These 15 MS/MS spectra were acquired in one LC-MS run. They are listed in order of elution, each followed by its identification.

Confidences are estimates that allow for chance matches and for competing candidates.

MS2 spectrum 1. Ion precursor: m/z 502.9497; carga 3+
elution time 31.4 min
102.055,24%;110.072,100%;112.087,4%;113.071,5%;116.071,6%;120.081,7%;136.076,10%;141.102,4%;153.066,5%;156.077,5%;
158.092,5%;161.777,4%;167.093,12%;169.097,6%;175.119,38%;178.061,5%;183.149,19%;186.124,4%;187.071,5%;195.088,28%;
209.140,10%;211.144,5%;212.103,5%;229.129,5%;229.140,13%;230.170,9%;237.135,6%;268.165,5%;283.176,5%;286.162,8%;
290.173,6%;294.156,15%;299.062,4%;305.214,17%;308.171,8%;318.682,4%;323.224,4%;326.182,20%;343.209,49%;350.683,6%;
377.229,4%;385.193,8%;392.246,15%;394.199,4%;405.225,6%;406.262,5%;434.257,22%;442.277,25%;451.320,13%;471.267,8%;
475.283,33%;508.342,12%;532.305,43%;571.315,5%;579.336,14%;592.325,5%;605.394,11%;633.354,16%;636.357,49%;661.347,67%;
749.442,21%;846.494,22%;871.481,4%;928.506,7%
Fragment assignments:
- y1 +R, 175.119
- y3 +PA, 343.209
- y4 +V, 442.277
- y5 +H, 579.336
- y5 2+, 290.173
- y6 +G, 636.357
- y6 2+, 318.682
- y7 +L, 749.442
- y8 +P, 846.494
- b1 +(tmtpro)-S, 392.246
- b2 +T(-h2o), 475.283
- b3 +G, 532.305
- b4 +E, 661.347
- b6 +PL, 871.481
- b7 +G, 928.506
- y1-NH3, 158.092
- y2-NH3, 229.129
- y3-NH3, 326.182
- a4, 633.354
- internal PA-CO, 141.102
- internal GH-CO, 167.093
- internal PA, 169.097
- internal PL-CO, 183.149
- internal GE, 187.071
- internal GH, 195.088
- internal HV-CO, 209.140
- internal PL, 211.144
- internal HV, 237.135
- internal PLG, 268.165
- internal GHV, 294.156
- internal LGH, 308.171
- internal PLGH, 405.225
- immonium E, 102.055
- immonium H, 110.072
- immonium R-NH3, 112.087
- cleaved tag, 305.214
Leading candidate: (tmtpro)-ST(-h2o)GEPLGHVPAR
ID confidence: 85%
Runners-up: none found

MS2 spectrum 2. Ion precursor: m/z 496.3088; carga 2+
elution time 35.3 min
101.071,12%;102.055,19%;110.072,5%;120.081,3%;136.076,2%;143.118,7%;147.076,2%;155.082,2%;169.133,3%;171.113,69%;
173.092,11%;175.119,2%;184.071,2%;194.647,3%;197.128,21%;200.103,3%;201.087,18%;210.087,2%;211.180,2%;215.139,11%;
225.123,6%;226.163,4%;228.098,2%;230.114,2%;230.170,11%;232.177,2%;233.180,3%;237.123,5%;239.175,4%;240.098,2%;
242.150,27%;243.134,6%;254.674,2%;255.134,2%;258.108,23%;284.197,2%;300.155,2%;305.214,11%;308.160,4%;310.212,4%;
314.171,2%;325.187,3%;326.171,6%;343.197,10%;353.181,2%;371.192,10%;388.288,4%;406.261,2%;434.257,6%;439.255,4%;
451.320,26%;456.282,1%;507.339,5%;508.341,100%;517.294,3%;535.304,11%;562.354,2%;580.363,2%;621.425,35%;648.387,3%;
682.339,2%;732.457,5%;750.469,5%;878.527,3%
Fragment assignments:
- y1 +K(tmtpro), 451.320
- y2 +G, 508.341
- y3 +L, 621.425
- y4 +E, 750.469
- y6 +GA, 878.527
- b2 +LG, 171.113
- b3 +A, 242.150
- b4 +E, 371.192
- y4-H2O, 732.457
- b4-H2O, 353.181
- a2, 143.118
- a4, 343.197
- internal AE-CO, 173.092
- internal AE, 201.087
- internal EL-CO, 215.139
- internal EL-H2O, 225.123
- internal GAE-H2O, 240.098
- internal EL, 243.134
- internal GAE, 258.108
- internal ELG, 300.155
- internal AEL, 314.171
- immonium E, 102.055
- cleaved tag, 305.214
Leading candidate: LGAELGK(tmtpro)
ID confidence: 99%
Runners-up: none found

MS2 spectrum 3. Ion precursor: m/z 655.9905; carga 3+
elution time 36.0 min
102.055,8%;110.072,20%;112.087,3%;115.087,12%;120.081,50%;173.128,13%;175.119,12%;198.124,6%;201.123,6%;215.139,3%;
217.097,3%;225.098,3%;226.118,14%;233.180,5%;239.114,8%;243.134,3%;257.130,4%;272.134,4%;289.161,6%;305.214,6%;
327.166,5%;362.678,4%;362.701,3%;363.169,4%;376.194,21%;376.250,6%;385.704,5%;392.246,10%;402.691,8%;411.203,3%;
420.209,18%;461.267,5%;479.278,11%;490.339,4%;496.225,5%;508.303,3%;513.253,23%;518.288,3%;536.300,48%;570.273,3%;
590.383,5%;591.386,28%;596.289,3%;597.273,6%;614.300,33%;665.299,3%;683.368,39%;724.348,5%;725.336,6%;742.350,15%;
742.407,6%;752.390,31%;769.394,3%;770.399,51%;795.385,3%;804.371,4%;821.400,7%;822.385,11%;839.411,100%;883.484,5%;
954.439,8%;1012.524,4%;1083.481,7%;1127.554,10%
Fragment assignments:
- y1 +R, 175.119
- y2 +N, 289.161
- y3 +S, 376.194
- y4 +H, 513.253
- y4 2+, 257.130
- y5 +T, 614.300
- y7 +PQ, 839.411
- y7 2+, 420.209
- y8 +D, 954.439
- y9 +E, 1083.481
- b1 +(tmtpro)-S, 392.246
- b2 +S, 479.278
- b3 +G, 536.300
- b4 +F, 683.368
- b5 +S, 770.399
- b6 +L, 883.484
- b7 +E, 1012.524
- b8 +D, 1127.554
- y2-NH3, 272.134
- y4-NH3, 496.225
- y5-H2O, 596.289
- y5-NH3, 597.273
- y6-H2O, 724.348
- y6-NH3, 725.336
- y6-H2O 2+, 362.678
- y6-NH3 2+, 363.169
- y7-H2O, 821.400
- y7-NH3, 822.385
- y7-H2O 2+, 411.203
- b2-H2O, 461.267
- b3-H2O, 518.288
- b5-H2O, 752.390
- a3, 508.303
- a5, 742.407
- internal SL-CO, 173.128
- internal PQ-CO, 198.124
- internal SL, 201.123
- internal LE-CO, 215.139
- internal HS, 225.098
- internal PQ, 226.118
- internal TH, 239.114
- internal LE, 243.134
- internal PQT, 327.166
- internal PQTHSN, 665.299
- immonium E, 102.055
- immonium H, 110.072
- immonium R-NH3, 112.087
- immonium F, 120.081
- cleaved tag, 305.214
Leading candidate: (tmtpro)-SSGFSLEDPQTHSNR
ID confidence: 99%
Runners-up: none found

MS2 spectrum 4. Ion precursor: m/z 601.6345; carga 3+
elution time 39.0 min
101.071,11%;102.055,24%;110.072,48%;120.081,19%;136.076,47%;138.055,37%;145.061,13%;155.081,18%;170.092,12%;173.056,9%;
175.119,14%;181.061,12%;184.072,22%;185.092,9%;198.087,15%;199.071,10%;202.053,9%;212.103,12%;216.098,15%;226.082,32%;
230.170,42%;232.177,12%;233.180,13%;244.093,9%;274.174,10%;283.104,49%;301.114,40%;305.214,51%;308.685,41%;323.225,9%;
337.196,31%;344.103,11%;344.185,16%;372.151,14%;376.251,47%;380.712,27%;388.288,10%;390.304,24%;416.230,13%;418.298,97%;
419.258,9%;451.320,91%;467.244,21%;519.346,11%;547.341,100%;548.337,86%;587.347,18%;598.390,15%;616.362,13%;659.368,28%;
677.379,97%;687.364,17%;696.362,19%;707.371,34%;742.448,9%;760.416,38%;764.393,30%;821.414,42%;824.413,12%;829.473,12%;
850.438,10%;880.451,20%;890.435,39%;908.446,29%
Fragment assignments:
- y1 +K(tmtpro), 451.320
- y2 +D(-h2o), 548.337
- y3 +E, 677.379
- y4 +M(ox), 824.413
- b1 +(tmtpro)-L, 418.298
- b2 +E, 547.341
- b3 +C(cam), 707.371
- b4 +G, 764.393
- b5 +G, 821.414
- b6 +S, 908.446
- y3-H2O, 659.368
- y4-CH4SO, 760.416
- b6-H2O, 890.435
- a1, 390.304
- a2, 519.346
- a6, 880.451
- internal GS, 145.061
- internal GSA-H2O, 198.087
- internal GSA, 216.098
- immonium E, 102.055
- cleaved tag, 305.214
Leading candidate: (tmtpro)-LEC(cam)GGSAM(ox)ED(-h2o)K(tmtpro)
ID confidence: 90%
Runners-up: none found

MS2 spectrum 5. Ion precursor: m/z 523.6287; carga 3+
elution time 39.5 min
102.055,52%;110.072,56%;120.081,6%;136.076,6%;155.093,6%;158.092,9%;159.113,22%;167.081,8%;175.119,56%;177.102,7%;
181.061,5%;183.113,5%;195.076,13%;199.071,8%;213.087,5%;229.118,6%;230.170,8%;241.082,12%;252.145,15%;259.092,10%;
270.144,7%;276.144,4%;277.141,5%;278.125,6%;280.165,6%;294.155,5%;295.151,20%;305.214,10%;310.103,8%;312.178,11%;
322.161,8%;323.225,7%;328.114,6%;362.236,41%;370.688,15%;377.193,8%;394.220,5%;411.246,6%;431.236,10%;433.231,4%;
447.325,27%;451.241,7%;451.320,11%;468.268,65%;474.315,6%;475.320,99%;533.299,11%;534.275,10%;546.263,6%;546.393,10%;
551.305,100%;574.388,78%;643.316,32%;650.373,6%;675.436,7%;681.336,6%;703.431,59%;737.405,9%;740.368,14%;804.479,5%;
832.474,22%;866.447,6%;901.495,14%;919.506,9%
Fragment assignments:
- y1 +R, 175.119
- y2 +H, 312.178
- y3 +V, 411.246
- y4 +G, 468.268
- y5 +T(-h2o), 551.305
- y6 +V, 650.373
- y7 +S, 737.405
- y8 +E, 866.447
- b1 +(tmtpro)-G, 362.236
- b2 +I, 475.320
- b3 +V, 574.388
- b4 +E, 703.431
- b5 +E, 832.474
- b6 +S, 919.506
- y1-NH3, 158.092
- y2-NH3, 295.151
- y3-NH3, 394.220
- y4-NH3, 451.241
- y5-H2O, 533.299
- y5-NH3, 534.275
- b6-H2O, 901.495
- a2, 447.325
- a3, 546.393
- a4, 675.436
- a5, 804.479
- internal VT(-h2o), 183.113
- internal VE, 229.118
- internal EE-H2O, 241.082
- internal EE, 259.092
- internal SVT(-h2o), 270.144
- internal GVH, 294.155
- internal T(-h2o)GVH, 377.193
- immonium E, 102.055
- immonium H, 110.072
- cleaved tag, 305.214
Leading candidate: (tmtpro)-GIVEESVT(-h2o)GVHR
ID confidence: 90%
Runners-up: none found

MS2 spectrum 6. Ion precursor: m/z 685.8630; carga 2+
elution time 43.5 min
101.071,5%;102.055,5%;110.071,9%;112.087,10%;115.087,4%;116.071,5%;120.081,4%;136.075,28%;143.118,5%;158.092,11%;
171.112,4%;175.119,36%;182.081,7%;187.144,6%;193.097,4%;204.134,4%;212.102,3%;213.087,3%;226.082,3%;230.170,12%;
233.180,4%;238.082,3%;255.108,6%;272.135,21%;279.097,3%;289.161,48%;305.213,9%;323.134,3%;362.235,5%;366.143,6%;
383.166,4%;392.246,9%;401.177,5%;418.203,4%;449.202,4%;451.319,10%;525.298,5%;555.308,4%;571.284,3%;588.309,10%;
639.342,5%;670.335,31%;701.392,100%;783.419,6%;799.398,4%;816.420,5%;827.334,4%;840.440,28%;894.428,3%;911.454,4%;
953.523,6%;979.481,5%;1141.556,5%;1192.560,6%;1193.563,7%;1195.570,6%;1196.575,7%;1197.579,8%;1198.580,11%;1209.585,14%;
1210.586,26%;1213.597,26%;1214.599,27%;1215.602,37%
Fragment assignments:
- y1 +R, 175.119
- y2 +N, 289.161
- y3 +E, 418.203
- y5 +GI, 588.309
- y6 +L, 701.392
- y7 +D, 816.420
- y8 +Y, 979.481
- b1 +(tmtpro)-S, 392.246
- b2 +Y, 555.308
- b3 +D, 670.335
- b4 +L, 783.419
- b5 +G, 840.440
- b6 +I, 953.523
- y1-NH3, 158.092
- y2-NH3, 272.135
- y3-NH3, 401.177
- y5-NH3, 571.284
- y7-NH3, 799.398
- internal LG-CO, 143.118
- internal LG, 171.112
- internal YD, 279.097
- internal YDLG, 449.202
- immonium E, 102.055
- immonium R-NH3, 112.087
- immonium Y, 136.075
- cleaved tag, 305.213
Leading candidate: (tmtpro)-SYDLGIENR
ID confidence: 99%
Runners-up: none found

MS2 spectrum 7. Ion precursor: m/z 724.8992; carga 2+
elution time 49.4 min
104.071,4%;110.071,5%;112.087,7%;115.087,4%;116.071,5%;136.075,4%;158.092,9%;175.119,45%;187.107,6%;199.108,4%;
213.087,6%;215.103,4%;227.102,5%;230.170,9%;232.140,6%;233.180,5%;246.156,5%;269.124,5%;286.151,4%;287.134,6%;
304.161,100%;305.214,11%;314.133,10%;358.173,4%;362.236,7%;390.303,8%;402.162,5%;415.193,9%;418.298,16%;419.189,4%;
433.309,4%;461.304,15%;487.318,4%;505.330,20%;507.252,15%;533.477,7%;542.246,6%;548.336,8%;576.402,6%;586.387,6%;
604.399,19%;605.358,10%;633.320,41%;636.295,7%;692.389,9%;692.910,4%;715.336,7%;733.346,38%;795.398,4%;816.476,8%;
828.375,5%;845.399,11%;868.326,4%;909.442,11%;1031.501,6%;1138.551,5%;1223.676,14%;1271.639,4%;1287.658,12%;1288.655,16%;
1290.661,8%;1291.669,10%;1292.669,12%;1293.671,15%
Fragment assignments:
- y1 +R, 175.119
- y2 +E, 304.161
- y3 +D, 419.189
- y5 +TI, 633.320
- y7 +PD, 845.399
- y9 +SV, 1031.501
- b1 +(tmtpro)-L, 418.298
- b2 +S, 505.330
- b3 +V, 604.399
- b5 +PD, 816.476
- y1-NH3, 158.092
- y2-H2O, 286.151
- y2-NH3, 287.134
- y3-NH3, 402.162
- y7-NH3, 828.375
- y9-H2O 2+, 507.252
- b2-H2O, 487.318
- b3-H2O, 586.387
- a1, 390.303
- a3, 576.402
- internal SV, 187.107
- internal PD, 213.087
- internal PDT, 314.133
- internal PDTID, 542.246
- immonium R-NH3, 112.087
- cleaved tag, 305.214
Leading candidate: (tmtpro)-LSVPDTIDER
ID confidence: 99%
Runners-up: none found

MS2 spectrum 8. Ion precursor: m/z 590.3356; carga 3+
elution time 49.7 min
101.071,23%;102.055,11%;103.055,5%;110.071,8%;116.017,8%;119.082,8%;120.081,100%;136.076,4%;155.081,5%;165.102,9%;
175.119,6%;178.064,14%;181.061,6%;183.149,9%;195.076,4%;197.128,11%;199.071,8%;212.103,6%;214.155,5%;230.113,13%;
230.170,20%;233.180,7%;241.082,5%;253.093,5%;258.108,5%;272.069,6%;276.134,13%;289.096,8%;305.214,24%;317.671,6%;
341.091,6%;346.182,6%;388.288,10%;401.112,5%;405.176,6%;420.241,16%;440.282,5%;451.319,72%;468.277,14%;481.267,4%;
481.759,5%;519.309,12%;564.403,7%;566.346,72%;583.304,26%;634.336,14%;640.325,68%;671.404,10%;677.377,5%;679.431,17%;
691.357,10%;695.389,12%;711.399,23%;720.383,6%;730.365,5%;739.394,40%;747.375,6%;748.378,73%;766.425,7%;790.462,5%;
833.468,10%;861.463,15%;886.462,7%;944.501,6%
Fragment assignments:
- y1 +K(tmtpro), 451.319
- y2 +D, 566.346
- y3 +I, 679.431
- b1 +(tmtpro)-D, 420.241
- b2 +V, 519.309
- b3 +D, 634.336
- b4 +G, 691.357
- b5 +G, 748.378
- b6 +L, 861.463
- y4-NH3, 790.462
- b5-H2O, 730.365
- b7-H2O, 944.501
- a5, 720.383
- a6, 833.468
- immonium Q, 101.071
- cleaved tag, 305.214
Leading candidate: (tmtpro)-DVDGGLTQIDK(tmtpro)
ID confidence: 99%
Runners-up: none found

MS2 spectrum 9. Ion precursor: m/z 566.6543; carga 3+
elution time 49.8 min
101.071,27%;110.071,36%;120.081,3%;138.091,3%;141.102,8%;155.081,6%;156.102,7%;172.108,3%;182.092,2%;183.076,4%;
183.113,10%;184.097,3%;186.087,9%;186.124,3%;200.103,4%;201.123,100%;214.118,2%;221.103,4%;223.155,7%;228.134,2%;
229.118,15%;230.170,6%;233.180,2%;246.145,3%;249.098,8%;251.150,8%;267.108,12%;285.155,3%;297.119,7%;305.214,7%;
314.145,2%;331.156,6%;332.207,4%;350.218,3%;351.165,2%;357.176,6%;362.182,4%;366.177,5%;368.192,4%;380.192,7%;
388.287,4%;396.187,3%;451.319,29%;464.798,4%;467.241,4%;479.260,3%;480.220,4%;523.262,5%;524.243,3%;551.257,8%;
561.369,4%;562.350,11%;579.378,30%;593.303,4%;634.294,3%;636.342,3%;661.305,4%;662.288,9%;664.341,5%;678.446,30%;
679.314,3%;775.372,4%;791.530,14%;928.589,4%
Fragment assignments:
- y1 +K(tmtpro), 451.319
- y2 +Q, 579.378
- y3 +V, 678.446
- y4 +L, 791.530
- y5 +H, 928.589
- y5 2+, 464.798
- b2 +DL, 229.118
- b3 +Q, 357.176
- y2-H2O, 561.369
- y2-NH3, 562.350
- b5-H2O, 524.243
- a2, 201.123
- internal QA-CO, 172.108
- internal AN, 186.087
- internal NV-CO, 186.124
- internal QA, 200.103
- internal NV, 214.118
- internal HL-CO, 223.155
- internal VQ, 228.134
- internal EH-H2O, 249.098
- internal HL, 251.150
- internal EH, 267.108
- internal ANV, 285.155
- internal QAN, 314.145
- internal HLV, 350.218
- internal EHL-H2O, 362.182
- internal VEH, 366.177
- internal EHL, 380.192
- internal VEHL, 479.260
- internal NVEH, 480.220
- immonium Q, 101.071
- immonium H, 110.071
- cleaved tag, 305.214
Leading candidate: DLQANVEHLVQK(tmtpro)
ID confidence: 99%
Runners-up: none found

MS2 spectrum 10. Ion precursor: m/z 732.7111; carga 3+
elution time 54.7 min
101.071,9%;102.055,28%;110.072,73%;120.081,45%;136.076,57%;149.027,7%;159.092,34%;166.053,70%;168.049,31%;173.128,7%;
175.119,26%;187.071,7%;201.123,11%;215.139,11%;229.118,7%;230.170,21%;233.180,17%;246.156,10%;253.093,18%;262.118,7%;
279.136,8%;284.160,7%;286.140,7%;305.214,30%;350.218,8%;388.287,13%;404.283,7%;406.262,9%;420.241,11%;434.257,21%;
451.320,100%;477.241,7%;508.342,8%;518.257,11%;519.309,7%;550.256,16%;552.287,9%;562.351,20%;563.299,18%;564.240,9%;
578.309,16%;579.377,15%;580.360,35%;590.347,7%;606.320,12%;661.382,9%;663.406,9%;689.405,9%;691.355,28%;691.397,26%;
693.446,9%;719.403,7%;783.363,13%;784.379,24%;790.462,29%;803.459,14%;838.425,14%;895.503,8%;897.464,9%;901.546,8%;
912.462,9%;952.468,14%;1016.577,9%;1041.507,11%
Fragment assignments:
- y1 +K(tmtpro), 451.320
- y2 +E, 580.360
- y3 +L, 693.446
- y5 +SD, 895.503
- b1 +(tmtpro)-E, 434.257
- b2 +E, 563.299
- b3 +Q, 691.355
- b4 +F, 838.425
- b5 +N, 952.468
- y2-H2O, 562.351
- y4-H2O, 790.462
- a1, 406.262
- immonium Q, 101.071
- immonium E, 102.055
- immonium F, 120.081
- cleaved tag, 305.214
Leading candidate: (tmtpro)-EEQFNM(ox)LSSDLEK(tmtpro) with an M+2 precursor
ID confidence: 99%
Runners-up: none found

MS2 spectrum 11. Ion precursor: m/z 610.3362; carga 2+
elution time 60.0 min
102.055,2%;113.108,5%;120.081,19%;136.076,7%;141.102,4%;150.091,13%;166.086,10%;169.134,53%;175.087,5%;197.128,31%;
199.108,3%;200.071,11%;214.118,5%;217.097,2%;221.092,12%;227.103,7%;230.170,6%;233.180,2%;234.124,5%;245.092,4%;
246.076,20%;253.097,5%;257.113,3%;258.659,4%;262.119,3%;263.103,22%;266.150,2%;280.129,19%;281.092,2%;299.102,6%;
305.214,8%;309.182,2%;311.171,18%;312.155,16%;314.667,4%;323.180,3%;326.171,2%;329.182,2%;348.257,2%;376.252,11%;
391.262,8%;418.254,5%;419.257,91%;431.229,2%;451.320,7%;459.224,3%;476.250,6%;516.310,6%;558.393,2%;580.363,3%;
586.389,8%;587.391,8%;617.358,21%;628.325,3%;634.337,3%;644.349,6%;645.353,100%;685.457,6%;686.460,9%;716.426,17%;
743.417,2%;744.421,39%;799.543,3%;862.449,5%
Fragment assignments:
- y1 +F, 166.086
- y2 +N, 280.129
- y4 +PV, 476.250
- b1 +(tmtpro)-N, 419.257
- b2 +P, 516.310
- b3 +E, 645.353
- b4 +V, 744.421
- y2-H2O, 262.119
- y2-NH3, 263.103
- y4-NH3, 459.224
- b3-NH3, 628.325
- a1, 391.262
- a3, 617.358
- a4, 716.426
- internal VP-CO, 169.134
- internal VP, 197.128
- internal PE-CO, 199.108
- internal VN, 214.118
- internal PE, 227.103
- internal PVN, 311.171
- internal PEV, 326.171
- immonium E, 102.055
- immonium F, 120.081
- cleaved tag, 305.214
Leading candidate: (tmtpro)-NPEVPVNF
ID confidence: 99%
Runners-up: none found

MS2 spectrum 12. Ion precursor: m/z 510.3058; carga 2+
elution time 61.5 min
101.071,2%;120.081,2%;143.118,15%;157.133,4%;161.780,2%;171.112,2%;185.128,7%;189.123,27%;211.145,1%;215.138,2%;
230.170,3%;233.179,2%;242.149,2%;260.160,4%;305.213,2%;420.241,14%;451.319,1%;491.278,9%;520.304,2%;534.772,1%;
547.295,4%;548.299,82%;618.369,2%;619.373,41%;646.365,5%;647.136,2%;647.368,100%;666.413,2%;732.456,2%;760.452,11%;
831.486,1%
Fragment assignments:
- y2 +GL, 189.123
- y3 +A, 260.160
- b1 +(tmtpro)-D, 420.241
- b2 +A, 491.278
- b3 +G, 548.299
- b4 +V, 647.368
- b5 +I, 760.452
- b6 +A, 831.486
- y2-H2O, 171.112
- y3-H2O, 242.149
- a3, 520.304
- a4, 619.373
- a5, 732.456
- internal IA-CO, 157.133
- internal IA, 185.128
- cleaved tag, 305.213
Leading candidate: (tmtpro)-DAGVIAGL
ID confidence: 99%
Runners-up: none found

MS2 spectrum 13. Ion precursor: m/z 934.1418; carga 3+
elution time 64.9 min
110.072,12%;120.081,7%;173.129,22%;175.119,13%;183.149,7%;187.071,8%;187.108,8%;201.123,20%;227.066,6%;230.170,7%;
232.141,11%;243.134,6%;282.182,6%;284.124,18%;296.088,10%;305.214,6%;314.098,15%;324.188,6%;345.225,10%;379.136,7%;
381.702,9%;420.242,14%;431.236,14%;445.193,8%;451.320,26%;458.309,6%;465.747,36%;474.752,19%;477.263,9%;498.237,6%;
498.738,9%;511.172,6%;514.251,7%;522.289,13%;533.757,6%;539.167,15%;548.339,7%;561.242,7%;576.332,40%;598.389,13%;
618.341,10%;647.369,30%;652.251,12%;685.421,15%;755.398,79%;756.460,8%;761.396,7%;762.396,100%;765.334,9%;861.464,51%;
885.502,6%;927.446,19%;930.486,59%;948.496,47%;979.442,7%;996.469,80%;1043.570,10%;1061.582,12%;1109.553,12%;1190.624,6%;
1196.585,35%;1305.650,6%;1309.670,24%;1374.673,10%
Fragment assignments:
- y1 +R, 175.119
- y2 +G, 232.141
- y3 +I, 345.225
- y4 +I, 458.309
- y5 +C(cam), 618.341
- y6 +H, 755.398
- y8 +GD, 927.446
- y9 +S(-h2o), 996.469
- y9 2+, 498.738
- y10 +L, 1109.553
- y11 +S, 1196.585
- y12 +I, 1309.670
- b1 +(tmtpro)-D, 420.242
- b2 +G, 477.263
- b3 +V, 576.332
- b4 +A, 647.369
- b5 +D, 762.396
- b6 +V, 861.464
- b7 +S, 948.496
- b8 +I, 1061.582
- b9 +E, 1190.624
- b10 +D, 1305.650
- y9-NH3, 979.442
- b7-H2O, 930.486
- b8-H2O, 1043.570
- b11-H2O, 1374.673
- a3, 548.339
- internal SI-CO, 173.129
- internal AD, 187.071
- internal VS, 187.108
- internal SI, 201.123
- internal IE, 243.134
- internal S(-h2o)GDH, 379.136
- internal SIED, 445.193
- immonium H, 110.072
- cleaved tag, 305.214
Leading candidate: (tmtpro)-DGVADVSIEDSVISLS(-h2o)GDHC(cam)IIGR
ID confidence: 90%
Runners-up: none found

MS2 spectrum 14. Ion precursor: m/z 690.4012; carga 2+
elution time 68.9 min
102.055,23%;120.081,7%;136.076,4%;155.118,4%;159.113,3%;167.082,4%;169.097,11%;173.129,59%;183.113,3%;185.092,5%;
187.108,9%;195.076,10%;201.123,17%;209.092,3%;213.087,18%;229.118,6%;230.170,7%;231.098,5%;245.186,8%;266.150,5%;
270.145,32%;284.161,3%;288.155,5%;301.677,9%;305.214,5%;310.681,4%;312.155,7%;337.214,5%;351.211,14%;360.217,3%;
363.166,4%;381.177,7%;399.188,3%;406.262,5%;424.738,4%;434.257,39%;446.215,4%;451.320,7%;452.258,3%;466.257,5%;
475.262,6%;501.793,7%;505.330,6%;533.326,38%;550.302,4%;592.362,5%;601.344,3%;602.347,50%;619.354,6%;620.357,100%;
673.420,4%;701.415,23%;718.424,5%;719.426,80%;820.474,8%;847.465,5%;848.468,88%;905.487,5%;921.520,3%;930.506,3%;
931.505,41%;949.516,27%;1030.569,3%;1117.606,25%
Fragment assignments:
- y2 +IL, 245.186
- b1 +(tmtpro)-E, 434.257
- b2 +V, 533.326
- b3 +S, 620.357
- b4 +V, 719.426
- b5 +E, 848.468
- b6 +T, 949.516
- b3-H2O, 602.347
- b4-H2O, 701.415
- b6-H2O, 931.505
- b7-H2O, 1030.569
- b8-H2O, 1117.606
- a1, 406.262
- a2, 505.330
- a3, 592.362
- a5, 820.474
- a6, 921.520
- internal VS-CO, 159.113
- internal VS-H2O, 169.097
- internal TV-CO, 173.129
- internal TV-H2O, 183.113
- internal VS, 187.108
- internal TV, 201.123
- internal ET-H2O, 213.087
- internal VE, 229.118
- internal ET, 231.098
- internal TVS-H2O, 270.145
- internal TVS, 288.155
- immonium E, 102.055
- cleaved tag, 305.214
Leading candidate: (tmtpro)-EVSVETVSIL
ID confidence: 99%
Runners-up: none found

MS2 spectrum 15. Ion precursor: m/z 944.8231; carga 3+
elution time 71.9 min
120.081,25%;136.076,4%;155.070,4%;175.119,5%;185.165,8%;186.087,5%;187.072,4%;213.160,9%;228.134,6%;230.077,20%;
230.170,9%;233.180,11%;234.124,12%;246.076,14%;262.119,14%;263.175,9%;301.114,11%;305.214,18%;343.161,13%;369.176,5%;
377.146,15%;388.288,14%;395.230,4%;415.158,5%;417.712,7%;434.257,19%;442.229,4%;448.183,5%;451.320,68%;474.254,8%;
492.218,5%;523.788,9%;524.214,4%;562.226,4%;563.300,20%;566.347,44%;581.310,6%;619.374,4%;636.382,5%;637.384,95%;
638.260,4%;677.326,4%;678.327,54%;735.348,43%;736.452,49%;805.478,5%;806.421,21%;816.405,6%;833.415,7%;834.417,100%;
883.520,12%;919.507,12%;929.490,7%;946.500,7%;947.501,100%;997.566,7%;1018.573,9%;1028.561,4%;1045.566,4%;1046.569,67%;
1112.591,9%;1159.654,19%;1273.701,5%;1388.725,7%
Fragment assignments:
- y1 +K(tmtpro), 451.320
- y2 +D, 566.347
- y3 +A, 637.384
- y4 +V, 736.452
- y5 +F, 883.520
- y6 +N, 997.566
- y7 +D, 1112.591
- b1 +(tmtpro)-E, 434.257
- b2 +E, 563.300
- b3 +N(deam), 678.327
- b4 +G, 735.348
- b5 +V, 834.417
- b6 +L, 947.501
- b7 +V, 1046.569
- b8 +L, 1159.654
- b9 +N, 1273.701
- b10 +D, 1388.725
- y3-H2O, 619.374
- b5-H2O, 816.405
- b6-H2O, 929.490
- b7-H2O, 1028.561
- a5, 806.421
- a6, 919.507
- a7, 1018.573
- internal VL-CO, 185.165
- internal AN, 186.087
- internal DA, 187.072
- internal VL, 213.160
- internal LN, 228.134
- internal ND, 230.077
- internal NF-CO, 234.124
- internal NF, 262.119
- internal NDA, 301.114
- internal LND, 343.161
- internal NFD, 377.146
- internal NDAN, 415.158
- internal VLND, 442.229
- internal DANF, 448.183
- internal FDNF, 524.214
- immonium F, 120.081
- cleaved tag, 305.214
Leading candidate: (tmtpro)-EEN(deam)GVLVLNDANFDNFVADK(tmtpro)
ID confidence: 99%
Runners-up: none found

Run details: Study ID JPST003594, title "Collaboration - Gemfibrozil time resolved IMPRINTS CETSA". The material is from Homo sapiens. Time-resolved IMPRINTS-CETSA (thermal shift proteomics) study of PC3 prostate cancer cells treated with 1 mM gemfibrozil, to find proteins whose thermal stability changes over time after treatment. DMSO control and four treatment times (30 min, 2 h, 6 h, 12 h) in three biological replicates were TMT16-multiplexed per heating temperature and fractionated before LC-MS. Proteins were digested with trypsin. The fragmentation method was HCD, and the measurements were made on Q Exactive.